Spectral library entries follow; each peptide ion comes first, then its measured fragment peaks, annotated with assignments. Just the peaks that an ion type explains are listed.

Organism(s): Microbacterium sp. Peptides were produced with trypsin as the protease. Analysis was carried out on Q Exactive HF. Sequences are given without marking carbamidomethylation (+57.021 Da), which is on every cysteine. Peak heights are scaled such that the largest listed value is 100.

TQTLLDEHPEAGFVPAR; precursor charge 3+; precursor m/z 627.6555
169.133=2 [int VP-CO]; 175.119=16 [y1]
187.144=19 [int TL-CO]; 197.127=2 [int VP]
199.108=7 [int PE-CO]; 202.119=8 [a2]
212.103=12 [b2-H2O]; 213.087=10 [b2-NH3]
215.140=13 [int TL]; 227.102=12 [int PE]
230.114=72 [b2]; 235.121=2 [int HP]
245.076=2 [int DE]; 249.098=10 [int EH-H2O]
267.109=20 [int EH]; 313.151=13 [b3-H2O]
326.182=11 [y3-NH3]; 331.161=14 [b3]
343.209=28 [y3]; 364.126=2 [int DEH-H2O]
382.137=9 [int DEH]; 442.278=6 [y4]
443.252=4 [int TLLD]; 495.219=8 [int LDEH]
589.341=3 [y5]; 646.365=14 [y6]
717.405=19 [y7]; 846.449=12 [y8]
943.500=100 [y9]; 1080.562=8 [y10]
1324.622=2 [y12]; 1325.631=3 [y12 isotope]
How sure: secure

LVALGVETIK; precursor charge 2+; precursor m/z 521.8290
86.097=78 [L/I immonium]; 129.102=4 [y1-H2O]
143.118=1 [int VA-CO]; 147.113=5 [y1]
157.097=2 [int GV]; 171.112=4 [int VA]
185.165=100 [a2]; 213.160=53 [b2]
229.118=3 [int VE]; 242.150=3 [int ALG]
260.196=3 [y2]; 284.197=18 [b3]
286.141=2 [int GVE]; 341.218=3 [int VALG]
361.243=9 [y3]; 387.189=4 [int GVET]
399.223=1 [int LGVE]; 472.274=3 [y4-H2O]
490.286=7 [y4]; 589.355=2 [y5]
646.376=27 [y6]; 759.461=16 [y7]
812.493=1 [y8-H2O]; 830.499=55 [y8]
929.563=5 [y9]
How sure: secure